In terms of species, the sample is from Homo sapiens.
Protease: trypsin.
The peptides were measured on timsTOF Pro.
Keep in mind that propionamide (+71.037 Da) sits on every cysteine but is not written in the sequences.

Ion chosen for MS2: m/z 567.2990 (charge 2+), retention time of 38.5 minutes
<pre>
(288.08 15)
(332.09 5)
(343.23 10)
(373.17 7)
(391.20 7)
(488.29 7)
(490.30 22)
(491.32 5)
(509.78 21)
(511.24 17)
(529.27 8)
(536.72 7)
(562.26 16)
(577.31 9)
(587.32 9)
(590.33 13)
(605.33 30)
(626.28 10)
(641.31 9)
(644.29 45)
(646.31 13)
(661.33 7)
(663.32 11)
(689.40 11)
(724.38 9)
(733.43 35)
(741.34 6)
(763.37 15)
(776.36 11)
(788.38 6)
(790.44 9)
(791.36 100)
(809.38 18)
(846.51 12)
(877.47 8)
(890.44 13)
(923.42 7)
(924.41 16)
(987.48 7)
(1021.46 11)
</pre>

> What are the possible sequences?
* DGN[+0.9840]LKDFPVK 95%

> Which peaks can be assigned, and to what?
288.08: b3
343.23: y3
391.20: internal KDF
490.30: y4
509.78: y9^2+
529.27: b5
587.32: y5-18
605.33: y5
626.28: b6-18
644.29: b6
733.43: y6
763.37: a7
791.36: b7
846.51: y7
987.48: b9

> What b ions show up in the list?
b3, b5, b6, b7 and b9.

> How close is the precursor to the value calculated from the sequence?
Calculation gives m/z 567.2955, hence an error of +6.2 ppm.